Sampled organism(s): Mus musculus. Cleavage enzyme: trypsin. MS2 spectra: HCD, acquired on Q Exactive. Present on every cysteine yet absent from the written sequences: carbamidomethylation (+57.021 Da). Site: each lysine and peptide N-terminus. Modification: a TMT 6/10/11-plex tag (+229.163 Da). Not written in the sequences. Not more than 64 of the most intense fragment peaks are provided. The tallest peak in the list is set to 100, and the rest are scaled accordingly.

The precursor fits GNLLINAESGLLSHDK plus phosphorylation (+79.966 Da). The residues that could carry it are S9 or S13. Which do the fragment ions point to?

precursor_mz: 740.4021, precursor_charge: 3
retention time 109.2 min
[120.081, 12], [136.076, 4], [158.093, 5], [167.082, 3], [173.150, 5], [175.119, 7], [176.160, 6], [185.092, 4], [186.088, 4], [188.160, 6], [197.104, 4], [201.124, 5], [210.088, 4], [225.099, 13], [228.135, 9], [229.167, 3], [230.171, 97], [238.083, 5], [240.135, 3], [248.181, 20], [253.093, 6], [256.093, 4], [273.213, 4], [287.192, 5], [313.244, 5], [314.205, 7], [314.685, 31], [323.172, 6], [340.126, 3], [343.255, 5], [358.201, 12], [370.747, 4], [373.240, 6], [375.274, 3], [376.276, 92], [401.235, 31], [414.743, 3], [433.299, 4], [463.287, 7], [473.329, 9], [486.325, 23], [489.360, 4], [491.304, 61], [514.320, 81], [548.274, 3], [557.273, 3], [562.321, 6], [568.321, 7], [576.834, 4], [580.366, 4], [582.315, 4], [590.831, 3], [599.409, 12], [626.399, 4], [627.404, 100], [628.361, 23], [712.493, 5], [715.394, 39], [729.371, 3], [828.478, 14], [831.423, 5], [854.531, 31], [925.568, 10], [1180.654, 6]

The site of modification is S9; the peptide is GNLLINAES[+79.9663]GLLSHDK. With the modification on S9 there is a fit to y4++ at 358.201, y4 at 715.394 and y5 at 828.478; with it on S13 there is not.

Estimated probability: 0.99
Fragment annotation: 376.276 = y1; 491.304 = y2; 628.361 = y3; 314.685 = y3++; 715.394 = y4; 358.201 = y4++; 828.478 = y5; 414.743 = y5++; 287.192 = b1; 401.235 = b2; 514.320 = b3; 627.404 = b4; 854.531 = b6; 925.568 = b7; 1180.654 = b10-H3PO4; 373.240 = a2; 486.325 = a3; 599.409 = a4; 158.093 = internal-NA-CO; 186.088 = internal-NA; 197.104 = internal-SH-CO; 201.124 = internal-LS; 225.099 = internal-SH; 228.135 = internal-NL; 253.093 = internal-HD; 314.205 = internal-LLS; 340.126 = internal-SHD; 230.171 = tag ion